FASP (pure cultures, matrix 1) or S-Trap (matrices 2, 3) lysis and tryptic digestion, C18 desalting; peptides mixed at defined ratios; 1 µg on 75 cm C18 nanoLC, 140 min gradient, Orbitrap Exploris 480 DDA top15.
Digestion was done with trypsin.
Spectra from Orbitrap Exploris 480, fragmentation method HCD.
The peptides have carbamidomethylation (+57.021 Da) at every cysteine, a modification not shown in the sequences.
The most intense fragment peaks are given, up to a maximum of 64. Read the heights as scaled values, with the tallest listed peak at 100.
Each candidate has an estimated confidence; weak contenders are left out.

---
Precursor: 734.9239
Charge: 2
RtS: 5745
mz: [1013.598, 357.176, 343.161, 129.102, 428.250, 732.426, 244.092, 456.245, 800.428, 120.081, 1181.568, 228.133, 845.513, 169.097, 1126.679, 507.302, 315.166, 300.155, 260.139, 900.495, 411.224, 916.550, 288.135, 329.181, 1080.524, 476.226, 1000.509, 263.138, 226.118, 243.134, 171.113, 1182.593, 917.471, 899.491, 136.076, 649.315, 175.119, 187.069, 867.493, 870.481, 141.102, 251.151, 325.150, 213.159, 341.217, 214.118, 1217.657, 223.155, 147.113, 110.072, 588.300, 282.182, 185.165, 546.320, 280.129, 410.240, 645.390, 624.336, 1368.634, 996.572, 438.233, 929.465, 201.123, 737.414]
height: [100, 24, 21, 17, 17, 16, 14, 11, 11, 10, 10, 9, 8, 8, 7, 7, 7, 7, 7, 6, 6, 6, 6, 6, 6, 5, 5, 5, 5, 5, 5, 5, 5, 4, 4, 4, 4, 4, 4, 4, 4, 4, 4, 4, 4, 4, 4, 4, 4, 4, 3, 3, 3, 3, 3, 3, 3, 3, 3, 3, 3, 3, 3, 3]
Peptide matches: {"VGGELPAISVTANLK": 0.50, "VGGELPALSVTANLK": 0.50}
The sequence fits with Ile and with Leu.
Measured neutral mass: 1467.833 Da
Ions assigned for the leading candidate:
  147.113 y1
  546.320 y5
  645.390 y6
  732.426 y7
  845.513 y8
  916.550 y9
  1013.598 y10
  507.302 y10++
  1126.679 y11
  214.118 b3
  343.161 b4
  456.245 b5
  624.336 b7
  737.414 b8
  428.250 y4-NH3
  996.572 y10-NH3
  325.150 b4-H2O
  438.233 b5-H2O
  129.102 a2
  315.166 a4
  141.102 internal-PA-CO
  169.097 internal-PA
  187.069 internal-GE
  201.123 internal-IS
  228.133 internal-NL
  243.134 internal-EL
  244.092 internal-GGE
  282.182 internal-LPA
  300.155 internal-GEL
  357.176 internal-GGEL
  411.224 internal-ELPA